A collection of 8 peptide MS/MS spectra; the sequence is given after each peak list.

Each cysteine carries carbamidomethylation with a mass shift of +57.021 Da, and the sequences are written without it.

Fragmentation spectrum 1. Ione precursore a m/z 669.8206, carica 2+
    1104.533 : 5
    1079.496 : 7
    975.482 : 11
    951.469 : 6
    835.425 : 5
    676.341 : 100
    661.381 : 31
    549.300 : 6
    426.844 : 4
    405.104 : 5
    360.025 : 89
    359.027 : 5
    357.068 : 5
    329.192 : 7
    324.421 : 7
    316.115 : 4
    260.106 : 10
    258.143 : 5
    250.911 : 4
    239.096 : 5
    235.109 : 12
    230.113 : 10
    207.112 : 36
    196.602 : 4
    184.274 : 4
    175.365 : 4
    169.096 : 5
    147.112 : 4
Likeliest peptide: SFEEGLPYSPGR
Assignment confidence: 0.90
Theoretical neutral mass: 1337.6252 Da; Backbone bonds with an ion: 4 of 11; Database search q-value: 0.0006
Peak annotations: 329.192 [y3], 676.341 [y6], 975.482 [y9], 1104.533 [y10], 235.109 [b2], 207.112 [a2], 316.115 [internal EEG]

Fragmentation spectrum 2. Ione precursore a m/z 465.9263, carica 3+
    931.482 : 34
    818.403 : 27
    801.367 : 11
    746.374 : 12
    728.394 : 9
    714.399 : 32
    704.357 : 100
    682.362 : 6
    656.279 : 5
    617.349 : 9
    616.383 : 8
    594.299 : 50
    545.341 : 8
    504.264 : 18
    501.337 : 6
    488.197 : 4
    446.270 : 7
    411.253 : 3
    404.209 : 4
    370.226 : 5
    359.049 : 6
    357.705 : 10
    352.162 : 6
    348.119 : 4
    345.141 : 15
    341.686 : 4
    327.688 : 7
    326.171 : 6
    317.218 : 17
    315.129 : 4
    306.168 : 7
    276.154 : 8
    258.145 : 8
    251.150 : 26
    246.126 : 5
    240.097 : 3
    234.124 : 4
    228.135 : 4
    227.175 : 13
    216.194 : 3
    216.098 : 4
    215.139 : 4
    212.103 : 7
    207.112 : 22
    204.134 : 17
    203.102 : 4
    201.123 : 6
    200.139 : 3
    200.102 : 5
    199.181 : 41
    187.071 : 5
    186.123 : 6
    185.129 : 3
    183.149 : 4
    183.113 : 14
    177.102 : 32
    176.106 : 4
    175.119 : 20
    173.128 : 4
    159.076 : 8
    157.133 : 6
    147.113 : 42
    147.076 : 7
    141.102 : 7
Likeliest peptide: KRPNDAPIDLEK
Assignment confidence: 0.99
Theoretical neutral mass: 1394.7518 Da; Backbone bonds with an ion: 6 of 11; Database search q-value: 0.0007
Peak annotations: 147.113 [y1], 276.154 [y2], 504.264 [y4], 617.349 [y5], 714.399 [y6], 357.705 [y6(2+)], 306.168 [b5(2+)], 682.362 [b6], 341.686 [b6(2+)], 258.145 [y2-18], 594.299 [b5-17], 326.171 [internal PID]

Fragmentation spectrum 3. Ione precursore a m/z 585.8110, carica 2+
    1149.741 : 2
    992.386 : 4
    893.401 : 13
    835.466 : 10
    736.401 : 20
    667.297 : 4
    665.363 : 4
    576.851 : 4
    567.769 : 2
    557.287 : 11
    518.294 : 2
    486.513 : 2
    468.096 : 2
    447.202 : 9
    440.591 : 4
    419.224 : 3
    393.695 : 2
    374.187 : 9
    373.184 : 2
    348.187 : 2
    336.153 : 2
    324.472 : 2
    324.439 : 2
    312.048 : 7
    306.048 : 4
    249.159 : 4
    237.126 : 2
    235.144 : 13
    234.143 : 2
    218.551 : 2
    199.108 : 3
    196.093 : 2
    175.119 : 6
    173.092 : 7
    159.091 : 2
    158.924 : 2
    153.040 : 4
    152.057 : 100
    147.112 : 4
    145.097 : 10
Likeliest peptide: TAYVAFVANSK
Assignment confidence: 0.99
Theoretical neutral mass: 1169.6081 Da; Backbone bonds with an ion: 9 of 10; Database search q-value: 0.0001
Peak annotations: 147.112 [y1], 234.143 [y2], 348.187 [y3], 419.224 [y4], 518.294 [y5], 665.363 [y6], 736.401 [y7], 835.466 [y8], 173.092 [b2], 336.153 [b3], 145.097 [a2]

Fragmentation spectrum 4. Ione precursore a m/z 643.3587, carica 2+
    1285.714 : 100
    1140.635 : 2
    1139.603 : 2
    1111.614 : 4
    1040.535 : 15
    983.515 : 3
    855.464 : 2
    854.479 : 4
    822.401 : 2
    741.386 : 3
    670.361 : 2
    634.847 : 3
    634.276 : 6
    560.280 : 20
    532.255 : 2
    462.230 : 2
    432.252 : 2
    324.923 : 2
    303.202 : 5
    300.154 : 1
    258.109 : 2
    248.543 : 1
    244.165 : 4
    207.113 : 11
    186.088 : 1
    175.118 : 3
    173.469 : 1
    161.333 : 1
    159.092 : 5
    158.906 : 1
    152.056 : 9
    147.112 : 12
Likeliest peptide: RDGLVEALEGVK
Assignment confidence: 0.99
Theoretical neutral mass: 1284.7038 Da; Backbone bonds with an ion: 6 of 11; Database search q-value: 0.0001
Peak annotations: 147.112 [y1], 303.202 [y3], 432.252 [y4], 670.361 [b6], 741.386 [b7], 854.479 [b8], 983.515 [b9], 1040.535 [b10], 1139.603 [b11], 1111.614 [y11-18], 634.847 [parent-17(2+)], 1285.714 [parent], 300.154 [internal VEA]

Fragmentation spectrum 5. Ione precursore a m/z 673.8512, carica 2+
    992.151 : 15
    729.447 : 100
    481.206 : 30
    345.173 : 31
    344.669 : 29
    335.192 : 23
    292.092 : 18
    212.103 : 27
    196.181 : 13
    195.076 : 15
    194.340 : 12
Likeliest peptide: NPDYQPVVVSTK
Assignment confidence: 0.90
Theoretical neutral mass: 1345.6878 Da; Backbone bonds with an ion: 3 of 11; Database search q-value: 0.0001
Peak annotations: 335.192 [y3], 729.447 [y7], 212.103 [b2], 195.076 [b2-17]

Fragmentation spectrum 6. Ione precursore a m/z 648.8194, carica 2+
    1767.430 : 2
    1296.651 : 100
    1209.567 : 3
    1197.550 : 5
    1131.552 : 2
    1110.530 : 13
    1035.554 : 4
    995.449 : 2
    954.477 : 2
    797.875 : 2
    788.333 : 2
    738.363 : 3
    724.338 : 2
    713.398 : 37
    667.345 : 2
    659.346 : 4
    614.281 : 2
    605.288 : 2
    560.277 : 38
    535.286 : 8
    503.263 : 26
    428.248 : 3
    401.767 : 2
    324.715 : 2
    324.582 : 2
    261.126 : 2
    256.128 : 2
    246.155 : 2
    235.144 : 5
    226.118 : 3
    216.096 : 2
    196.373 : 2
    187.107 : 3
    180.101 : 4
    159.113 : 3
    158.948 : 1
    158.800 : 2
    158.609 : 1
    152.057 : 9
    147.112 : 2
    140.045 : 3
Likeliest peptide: VSSGDIDFSIEK
Assignment confidence: 0.90
Theoretical neutral mass: 1295.6245 Da; Backbone bonds with an ion: 4 of 11; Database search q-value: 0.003
Peak annotations: 147.112 [y1], 738.363 [y6], 1110.530 [y10], 1197.550 [y11], 187.107 [b2], 256.128 [b3-18], 159.113 [a2]

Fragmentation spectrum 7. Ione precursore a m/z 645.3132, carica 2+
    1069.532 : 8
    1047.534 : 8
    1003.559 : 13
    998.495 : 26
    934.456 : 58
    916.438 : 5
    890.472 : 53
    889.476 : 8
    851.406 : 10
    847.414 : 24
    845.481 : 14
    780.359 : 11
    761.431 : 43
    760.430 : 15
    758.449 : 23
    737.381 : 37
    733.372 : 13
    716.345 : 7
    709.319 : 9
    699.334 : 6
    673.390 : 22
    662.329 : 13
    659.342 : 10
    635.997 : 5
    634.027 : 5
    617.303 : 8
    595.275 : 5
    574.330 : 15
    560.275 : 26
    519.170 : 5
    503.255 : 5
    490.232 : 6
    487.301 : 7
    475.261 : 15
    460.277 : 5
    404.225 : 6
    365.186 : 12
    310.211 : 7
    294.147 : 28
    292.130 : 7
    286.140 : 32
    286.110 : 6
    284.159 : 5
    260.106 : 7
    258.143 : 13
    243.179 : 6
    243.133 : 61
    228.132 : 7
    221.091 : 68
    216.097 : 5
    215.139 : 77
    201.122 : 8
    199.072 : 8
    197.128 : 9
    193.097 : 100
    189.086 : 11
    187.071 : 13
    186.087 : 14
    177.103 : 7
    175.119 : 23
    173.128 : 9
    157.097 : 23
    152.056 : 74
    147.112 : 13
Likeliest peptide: GYAGGFGTTLM(ox)AK
Assignment confidence: 0.90
Theoretical neutral mass: 1288.6122 Da; Backbone bonds with an ion: 5 of 12; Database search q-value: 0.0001
Peak annotations: 147.112 [y1], 365.186 [y3], 737.381 [y7], 998.495 [y10], 1069.532 [y11], 221.091 [b2], 292.130 [b3], 201.122 [y2-17], 673.390 [y7-64], 193.097 [a2], 186.087 [internal AGG]

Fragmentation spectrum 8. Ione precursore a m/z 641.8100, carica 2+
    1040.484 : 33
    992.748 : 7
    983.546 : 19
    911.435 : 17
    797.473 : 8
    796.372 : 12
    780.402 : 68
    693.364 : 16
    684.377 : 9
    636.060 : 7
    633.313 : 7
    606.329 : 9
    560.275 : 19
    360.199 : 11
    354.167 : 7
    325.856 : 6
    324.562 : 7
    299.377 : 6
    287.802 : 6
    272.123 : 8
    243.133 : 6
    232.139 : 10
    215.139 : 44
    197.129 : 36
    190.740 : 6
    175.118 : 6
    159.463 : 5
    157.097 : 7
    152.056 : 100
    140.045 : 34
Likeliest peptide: EIEMSSFVQGR
Assignment confidence: 0.99
Theoretical neutral mass: 1281.6023 Da; Backbone bonds with an ion: 8 of 10; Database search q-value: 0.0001
Peak annotations: 175.118 [y1], 232.139 [y2], 360.199 [y3], 606.329 [y5], 693.364 [y6], 780.402 [y7], 911.435 [y8], 1040.484 [y9], 243.133 [b2], 354.167 [b3-18], 215.139 [a2]

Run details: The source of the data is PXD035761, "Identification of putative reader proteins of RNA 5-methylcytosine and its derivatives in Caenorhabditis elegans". Derived from Caenorhabditis elegans. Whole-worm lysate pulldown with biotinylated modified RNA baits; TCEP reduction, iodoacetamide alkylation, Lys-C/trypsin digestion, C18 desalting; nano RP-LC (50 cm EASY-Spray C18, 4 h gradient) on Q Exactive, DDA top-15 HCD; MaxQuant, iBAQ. The digesting enzyme was trypsin. MS/MS acquired on Q Exactive. Fragment m/z values are singly charged equivalents where a charge could be assigned, and as recorded otherwise.